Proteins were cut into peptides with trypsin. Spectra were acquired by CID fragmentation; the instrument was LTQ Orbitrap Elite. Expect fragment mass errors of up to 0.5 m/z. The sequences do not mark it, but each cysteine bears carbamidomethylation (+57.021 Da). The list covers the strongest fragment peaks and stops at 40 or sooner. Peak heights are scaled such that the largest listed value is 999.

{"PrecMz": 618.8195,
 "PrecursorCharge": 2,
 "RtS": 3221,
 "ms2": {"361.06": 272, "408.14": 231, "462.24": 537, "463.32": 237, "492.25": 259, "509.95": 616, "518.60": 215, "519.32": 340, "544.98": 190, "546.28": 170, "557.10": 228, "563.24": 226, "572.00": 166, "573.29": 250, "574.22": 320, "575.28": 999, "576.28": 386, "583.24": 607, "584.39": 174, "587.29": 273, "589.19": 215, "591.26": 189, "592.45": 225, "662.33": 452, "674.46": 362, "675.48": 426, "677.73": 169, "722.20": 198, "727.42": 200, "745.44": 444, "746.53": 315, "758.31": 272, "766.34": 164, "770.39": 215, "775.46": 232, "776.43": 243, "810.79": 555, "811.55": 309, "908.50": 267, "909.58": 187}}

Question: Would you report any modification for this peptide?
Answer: No, none.

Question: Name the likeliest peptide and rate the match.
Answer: AEQYAVITWR (prob. 99%)

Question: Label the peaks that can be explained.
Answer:
361.06  y2+
462.24  y3+
575.28  y4+
674.46  y5+
745.44  y6+
908.50  y7+
583.24  y9++
492.25  b4+
563.24  b5+
662.33  b6+
775.46  b7+
727.42  y6-H2O+
546.28  b5-NH3+
758.31  b7-NH3+
576.28  y4+ isotope
909.58  y7+ isotope

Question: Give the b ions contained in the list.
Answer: b4, b5, b6 and b7.